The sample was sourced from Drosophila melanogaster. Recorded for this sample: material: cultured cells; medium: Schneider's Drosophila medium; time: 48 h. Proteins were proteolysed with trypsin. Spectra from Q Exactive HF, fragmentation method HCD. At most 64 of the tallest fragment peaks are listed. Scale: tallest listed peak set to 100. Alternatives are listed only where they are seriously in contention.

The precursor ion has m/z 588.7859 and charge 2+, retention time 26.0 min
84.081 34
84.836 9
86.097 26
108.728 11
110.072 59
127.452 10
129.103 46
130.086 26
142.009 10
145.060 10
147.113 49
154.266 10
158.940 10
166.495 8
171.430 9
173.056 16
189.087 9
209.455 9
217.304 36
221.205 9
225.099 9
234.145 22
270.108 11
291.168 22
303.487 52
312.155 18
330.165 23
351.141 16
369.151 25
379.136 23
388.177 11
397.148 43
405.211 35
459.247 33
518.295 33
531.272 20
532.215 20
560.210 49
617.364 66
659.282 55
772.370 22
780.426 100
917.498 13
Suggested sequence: DGSHYVINGSK
Probability: 0.99
Close rivals: none
Share of listed intensity explained: 75%; Bond coverage: 10 of 10; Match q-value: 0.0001; Measured neutral mass: 1175.557 Da; Residues the ladder does not order: none
Interpreted peaks:
immonium K-NH3	84.081
immonium L/I	86.097
immonium H	110.072
y1-H2O	129.103
y1-NH3	130.086
a2	145.060
y1	147.113
b2	173.056
internal SH	225.099
y2	234.145
y3	291.168
a4	369.151
b4-H2O	379.136
b4	397.148
y4	405.211
y8++	459.247
y5	518.295
y10++	531.272
a5	532.215
b5	560.210
y6	617.364
b6	659.282
b7	772.370
y7	780.426